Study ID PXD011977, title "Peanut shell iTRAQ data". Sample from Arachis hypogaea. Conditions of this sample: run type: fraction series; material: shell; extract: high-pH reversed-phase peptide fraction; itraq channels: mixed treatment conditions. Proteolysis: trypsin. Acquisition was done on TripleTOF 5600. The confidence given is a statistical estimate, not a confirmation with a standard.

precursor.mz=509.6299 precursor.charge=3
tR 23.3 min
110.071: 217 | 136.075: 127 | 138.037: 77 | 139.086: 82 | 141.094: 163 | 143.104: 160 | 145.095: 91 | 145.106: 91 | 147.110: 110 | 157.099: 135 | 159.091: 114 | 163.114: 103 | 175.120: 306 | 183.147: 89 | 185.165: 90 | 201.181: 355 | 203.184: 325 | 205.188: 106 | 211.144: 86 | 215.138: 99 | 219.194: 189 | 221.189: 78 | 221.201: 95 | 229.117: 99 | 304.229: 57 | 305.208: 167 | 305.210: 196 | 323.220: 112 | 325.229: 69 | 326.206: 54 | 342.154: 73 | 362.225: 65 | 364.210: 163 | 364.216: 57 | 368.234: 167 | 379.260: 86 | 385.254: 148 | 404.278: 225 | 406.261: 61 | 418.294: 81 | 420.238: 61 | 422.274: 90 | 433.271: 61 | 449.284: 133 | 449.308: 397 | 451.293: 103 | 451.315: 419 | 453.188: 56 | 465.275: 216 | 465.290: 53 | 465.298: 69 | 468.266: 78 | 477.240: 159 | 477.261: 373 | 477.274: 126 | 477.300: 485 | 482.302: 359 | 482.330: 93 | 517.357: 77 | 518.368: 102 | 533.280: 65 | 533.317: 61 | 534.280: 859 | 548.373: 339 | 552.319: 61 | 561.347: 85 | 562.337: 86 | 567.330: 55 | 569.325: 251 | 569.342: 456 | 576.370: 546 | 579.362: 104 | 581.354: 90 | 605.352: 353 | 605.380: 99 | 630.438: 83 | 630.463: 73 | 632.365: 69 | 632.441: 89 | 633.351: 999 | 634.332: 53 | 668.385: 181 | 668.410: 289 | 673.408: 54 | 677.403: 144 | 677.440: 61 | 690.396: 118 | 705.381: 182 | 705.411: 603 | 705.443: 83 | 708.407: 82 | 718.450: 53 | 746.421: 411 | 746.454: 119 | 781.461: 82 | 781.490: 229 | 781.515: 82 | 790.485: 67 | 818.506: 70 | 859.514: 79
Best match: [+304.2054]-GDGVILVSPPLR
Estimated confidence: secure, 99%
PTMs: an iTRAQ 8-plex tag on the N-terminus
Elemental formula: C62[13C]7H119N18[15N]O19
Calculated mass: 1525.9135 Da
Mass error: -29.8 ppm
Bonds covered: 9 of 11
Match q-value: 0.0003
Protein: Sm domain-containing protein (Ahy_A05g021849, A0A444YX81)
Protein's organism: Arachis hypogaea
Ions assigned: 175.12 = y1, 305.21 = cleaved tag, 368.23 = y3-NH3, 385.25 = y3, 465.28 = y4-NH3, 477.26 = b2, 482.30 = y4, 534.28 = b3, 552.32 = y5-NH3, 569.34 = y5, 605.35 = a4, 633.35 = b4, 668.41 = y6, 746.42 = b5, 781.49 = y7, 859.51 = b6